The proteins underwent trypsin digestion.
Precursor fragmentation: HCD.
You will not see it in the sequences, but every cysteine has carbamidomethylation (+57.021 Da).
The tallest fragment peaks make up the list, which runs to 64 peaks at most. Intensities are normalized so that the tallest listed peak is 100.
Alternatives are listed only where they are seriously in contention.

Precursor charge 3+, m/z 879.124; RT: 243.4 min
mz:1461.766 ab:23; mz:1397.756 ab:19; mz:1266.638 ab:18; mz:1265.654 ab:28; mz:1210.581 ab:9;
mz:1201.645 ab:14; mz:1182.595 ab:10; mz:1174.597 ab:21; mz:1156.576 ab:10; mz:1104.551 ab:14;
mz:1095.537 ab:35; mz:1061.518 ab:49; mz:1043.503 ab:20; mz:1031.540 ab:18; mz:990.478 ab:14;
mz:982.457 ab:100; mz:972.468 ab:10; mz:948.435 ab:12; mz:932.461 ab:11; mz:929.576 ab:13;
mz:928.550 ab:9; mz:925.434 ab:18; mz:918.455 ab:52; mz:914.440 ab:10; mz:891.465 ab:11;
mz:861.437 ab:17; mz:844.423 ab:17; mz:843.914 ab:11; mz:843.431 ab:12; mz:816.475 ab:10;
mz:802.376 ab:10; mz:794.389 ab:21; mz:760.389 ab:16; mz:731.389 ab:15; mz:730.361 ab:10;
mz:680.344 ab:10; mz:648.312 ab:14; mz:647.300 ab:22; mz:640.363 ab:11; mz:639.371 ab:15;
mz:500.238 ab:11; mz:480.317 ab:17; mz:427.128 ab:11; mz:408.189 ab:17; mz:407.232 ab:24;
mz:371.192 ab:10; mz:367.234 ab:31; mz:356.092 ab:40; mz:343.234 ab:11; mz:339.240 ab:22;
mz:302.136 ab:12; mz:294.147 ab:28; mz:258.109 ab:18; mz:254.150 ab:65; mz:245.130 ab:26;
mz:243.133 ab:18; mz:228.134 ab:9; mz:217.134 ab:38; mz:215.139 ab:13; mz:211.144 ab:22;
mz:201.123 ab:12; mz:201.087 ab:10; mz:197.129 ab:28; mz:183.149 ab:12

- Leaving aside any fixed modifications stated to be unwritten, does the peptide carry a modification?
  Yes (oxidation on M22).

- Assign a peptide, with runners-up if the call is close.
  IEQEFLTEALPVGLIGMNCILM[+15.9949]K (very strong, 99%)

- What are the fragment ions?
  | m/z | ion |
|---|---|
| 982.457 | y8 |
| 254.150 | int(PVG) |
| 918.455 | y8-CH4SO |
| 1061.518 | b9 |
| 1095.537 | y9 |
| 367.234 | int(LPVG) |
| 197.129 | int(PV) |
| 294.147 | y2 |
| 1265.654 | y11 |
| 407.232 | y3 |
| 1461.766 | y13 |
| 647.300 | b5 |
| 211.144 | int(LP) |
| 1174.597 | b10 |
| 794.389 | y6 |
| 1043.503 | b9-H2O |
| 258.109 | int(EQ) |
| 1031.540 | y9-CH4SO |
| 925.434 | y7 |
| 243.133 | b2 |
| 861.437 | b7 |
| 480.317 | int(PVGLI) |
| 844.423 | b7-NH3 |
| 760.389 | b6 |
| 731.389 | y13++ |
| 1201.645 | y11-CH4SO |
| 990.478 | b8 |
| 215.139 | a2 |
| 183.149 | int(LP-CO) |
| 843.431 | b7-H2O |
| 302.136 | int(TEA) |
| 343.234 | y3-CH4SO |
| 500.238 | b4 |
| 371.192 | b3 |
| 201.087 | int(EA) |
| 972.468 | b8-H2O |
| 680.344 | y5 |
| 1156.576 | b10-H2O |

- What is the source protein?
  Ribonucleoside-diphosphate reductase subunit M2 B (RRM2B, Q7LG56), residues 261 to 283.

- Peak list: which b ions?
  b2, b3, b4, b5, b6, b7, b8, b9 and b10.

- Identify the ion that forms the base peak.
  m/z 982.457 = y8; the last 8 residues (GMNCILMK), charge 1+.

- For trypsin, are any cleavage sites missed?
  None.